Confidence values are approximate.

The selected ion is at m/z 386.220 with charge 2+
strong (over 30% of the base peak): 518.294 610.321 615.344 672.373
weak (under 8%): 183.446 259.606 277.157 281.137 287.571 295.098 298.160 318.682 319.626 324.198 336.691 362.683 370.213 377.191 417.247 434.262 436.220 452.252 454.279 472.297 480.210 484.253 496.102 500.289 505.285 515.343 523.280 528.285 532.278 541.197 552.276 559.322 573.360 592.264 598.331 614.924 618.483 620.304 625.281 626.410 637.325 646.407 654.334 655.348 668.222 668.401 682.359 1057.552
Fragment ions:
mz,ion
672.373,y6
615.344,y5
518.294,y4
417.247,y3
598.331,y5-17
500.289,y4-18
655.348,y6-17
336.691,y6^2
Hits:
1. VGPTIER, probability 90%
Modifications: none
Molecular formula: C33H58N10O11
Theoretical neutral mass: 770.4287 Da
Matched intensity: 62%
Backbone bonds with an ion: 4 of 6
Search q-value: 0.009
Neutral mass: 770.425 Da

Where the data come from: The sample analysed here came from Phytophthora nicotianae. The enzyme used for digestion was trypsin. The instrument used was timsTOF Pro.